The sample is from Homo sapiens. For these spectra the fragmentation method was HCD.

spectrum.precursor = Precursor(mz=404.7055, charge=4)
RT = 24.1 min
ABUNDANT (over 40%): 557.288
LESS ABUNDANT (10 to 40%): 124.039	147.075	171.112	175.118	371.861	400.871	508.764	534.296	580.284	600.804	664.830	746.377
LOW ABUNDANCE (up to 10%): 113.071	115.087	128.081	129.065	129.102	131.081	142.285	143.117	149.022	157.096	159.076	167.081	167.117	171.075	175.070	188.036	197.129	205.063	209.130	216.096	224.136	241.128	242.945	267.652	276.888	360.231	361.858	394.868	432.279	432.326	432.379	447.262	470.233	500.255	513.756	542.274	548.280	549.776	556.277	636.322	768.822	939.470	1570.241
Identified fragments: 175.118 = y1 +R, 360.231 = y3 +GK, 447.262 = y4 +S, 224.136 = y4^2, 534.296 = y5 +S, 267.652 = y5^2, 746.377 = y7 +PD, 508.764 = y9^2 +NR, 557.288 = y10^2 +P, 371.861 = y10^3, 600.804 = y11^2 +S, 400.871 = y11^3, 636.322 = y12^2 +A, 664.830 = y13^2 +G, 548.280 = y10-H2O^2, 129.065 = int(GA), 131.081 = int(AS-CO), 143.117 = int(LG-CO), 147.075 = int(SS-CO), 159.076 = int(AS), 171.112 = int(LG), 175.070 = int(SS), 216.096 = int(GAS), 580.284 = int(PNRPD)
Best hit: (carb)-MLGASPNRPDSSGKR
Probability correct: 90%
Molecular formula: C64H110N24O23S | Precursor mass error: +2.0 ppm | Intensity explained: 72% | Source protein: Protein FAM219B (FAM219B, Q5XKK7) | Protein positions: 87-101 | Species: Homo sapiens | Measured neutral mass: 1614.793 Da | Order taken from the database: M1-L2, N7-R8, P9-D10, G13-K14